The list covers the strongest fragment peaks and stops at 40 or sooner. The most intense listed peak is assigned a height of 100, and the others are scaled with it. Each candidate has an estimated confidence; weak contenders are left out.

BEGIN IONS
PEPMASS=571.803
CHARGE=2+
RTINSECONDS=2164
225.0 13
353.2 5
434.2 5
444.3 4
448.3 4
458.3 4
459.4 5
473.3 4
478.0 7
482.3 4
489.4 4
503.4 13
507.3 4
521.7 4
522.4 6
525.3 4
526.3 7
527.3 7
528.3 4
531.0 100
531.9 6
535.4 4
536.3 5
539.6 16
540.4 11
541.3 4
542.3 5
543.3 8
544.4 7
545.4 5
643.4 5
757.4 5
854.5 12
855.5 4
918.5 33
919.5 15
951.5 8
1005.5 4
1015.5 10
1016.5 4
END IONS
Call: HSPLM(+15.99)ISVSR (90%)
Molecular formula: C48H83N15O15S; Theoretical neutral mass: 1141.5914 Da; Matched intensity: 26%; Cleavages seen: 3 of 9; Taxon: Trypanosoma cruzi; Neutral mass: 1141.591 Da; Residues whose order the peaks leave open: P3-I6, S7-R10
Annotated peaks:
| m/z | ion |
|---|---|
| 918.5 | y8 |
| 919.5 | y8 13C |
| 225.0 | b2 |
| 503.4 | y9++ |
| 543.3 | y5-H2O |
| 951.5 | b9-NH3 |
| 1005.5 | y9 |
| 448.3 | y4 |

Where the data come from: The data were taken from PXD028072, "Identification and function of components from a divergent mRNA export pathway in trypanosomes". The sample originates from Trypanosoma cruzi Dm28c. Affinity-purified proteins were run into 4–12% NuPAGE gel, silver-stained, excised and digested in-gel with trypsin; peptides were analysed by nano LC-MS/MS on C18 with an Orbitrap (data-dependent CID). Sample details: strain: Dm28c; genotype: wild type. The proteins had been digested by trypsin. MS used: LTQ Orbitrap XL ETD. Fragment tolerance: 0.5 m/z.